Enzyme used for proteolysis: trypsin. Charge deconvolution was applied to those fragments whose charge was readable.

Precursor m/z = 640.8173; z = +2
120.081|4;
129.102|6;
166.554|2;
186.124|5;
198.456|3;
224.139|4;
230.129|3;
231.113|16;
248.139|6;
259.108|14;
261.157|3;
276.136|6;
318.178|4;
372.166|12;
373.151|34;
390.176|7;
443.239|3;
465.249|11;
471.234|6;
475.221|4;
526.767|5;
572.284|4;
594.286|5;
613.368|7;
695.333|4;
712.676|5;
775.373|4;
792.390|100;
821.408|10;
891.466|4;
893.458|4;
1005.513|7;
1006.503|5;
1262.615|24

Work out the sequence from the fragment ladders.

In neutral form, the 2+ precursor at m/z 640.8173 has a mass of 1279.620 Da.

Starting from water plus a proton (19.018), the y series reads from the C-terminus:
y2 261.157: +242.139 = perhaps E + L/I, or K + N (order unknown)
y3 318.178: +57.021 = G
y4 465.249: +147.071 = F
y5 594.286: +129.037 = E
y6 695.333: +101.047 = T
y7 792.390: +97.057 = P
y8 891.466: +99.076 = V
y9 1005.513: +114.047 = N
From the last y ion up to MH+: 275.11 = perhaps F + Q, or K + M(+15.99) (order unknown)

b series read N-terminus first; origin at a proton (1.007):
b2 276.136: +275.129 = perhaps F + Q, or K + M(+15.99) (order unknown)
b3 390.176: +114.040 = N

That gives {275.129}NVPTEFG{242.139}; these steps do not settle the rest.

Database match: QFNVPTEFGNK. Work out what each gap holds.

275.129 = QF (calculated 275.127)
242.139 = NK (calculated 242.138)
Total: 1279.620 Da calculated, 1279.620 Da from the precursor.

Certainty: near certain, 99%
Peak assignments:
120.081 imm. F
129.102 y(1)-H2O
248.139 a(2)
259.108 b(2)-NH3
261.157 y(2)
276.136 b(2)
318.178 y(3)
372.166 b(3)-H2O
373.151 b(3)-NH3
390.176 b(3)
465.249 y(4)
471.234 b(4)-H2O
475.221 int. PTEF
594.286 y(5)
695.333 y(6)
775.373 y(7)-NH3
792.390 y(7)
891.466 y(8)
1005.513 y(9)